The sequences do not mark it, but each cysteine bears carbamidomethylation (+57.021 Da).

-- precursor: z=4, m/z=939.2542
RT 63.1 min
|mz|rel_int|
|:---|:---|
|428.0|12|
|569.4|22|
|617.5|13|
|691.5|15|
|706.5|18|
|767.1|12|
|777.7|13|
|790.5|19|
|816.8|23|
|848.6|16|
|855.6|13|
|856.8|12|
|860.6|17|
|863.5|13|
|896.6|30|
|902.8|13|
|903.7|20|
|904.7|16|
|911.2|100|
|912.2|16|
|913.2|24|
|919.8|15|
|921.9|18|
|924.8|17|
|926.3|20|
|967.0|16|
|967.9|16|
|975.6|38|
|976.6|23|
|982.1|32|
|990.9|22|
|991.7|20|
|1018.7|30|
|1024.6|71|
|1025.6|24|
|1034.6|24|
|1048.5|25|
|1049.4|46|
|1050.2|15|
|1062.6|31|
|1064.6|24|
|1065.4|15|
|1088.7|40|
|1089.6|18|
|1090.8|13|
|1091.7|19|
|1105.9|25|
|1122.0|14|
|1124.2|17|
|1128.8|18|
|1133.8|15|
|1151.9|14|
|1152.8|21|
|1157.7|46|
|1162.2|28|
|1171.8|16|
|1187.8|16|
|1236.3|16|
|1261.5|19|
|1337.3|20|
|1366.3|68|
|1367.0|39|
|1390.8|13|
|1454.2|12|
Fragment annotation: 569.4: y5; 706.5: y6; 777.7: y7; 848.6: y8; 1034.6: y10; 911.2: y27^3; 1157.7: y34^3; 1024.6: b9; 1454.2: b28^2; 1124.2: b33^3; 1133.8: y11 or y33^3; 1025.6: b9 iso1
Likeliest peptide: FHAQSLQVLPDSIQSLRPVGTSASTVDAAAHALLPR (confidence 0.90)
Modifications: none; Calculated monoisotopic mass: 3752.9962 Da; Cleavages seen: 8 of 35; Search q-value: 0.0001; Precursor neutral mass: 3752.988 Da; Residues the ladder does not order: F1-H2, A3-L9, P10-V26, D27-A28, A32-L33, L34-R36

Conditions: Biological source: Trypanosoma brucei brucei TREU927. Proteolysis was carried out with trypsin. The data come from LTQ Orbitrap Elite. Fragment tolerance: 0.5 m/z.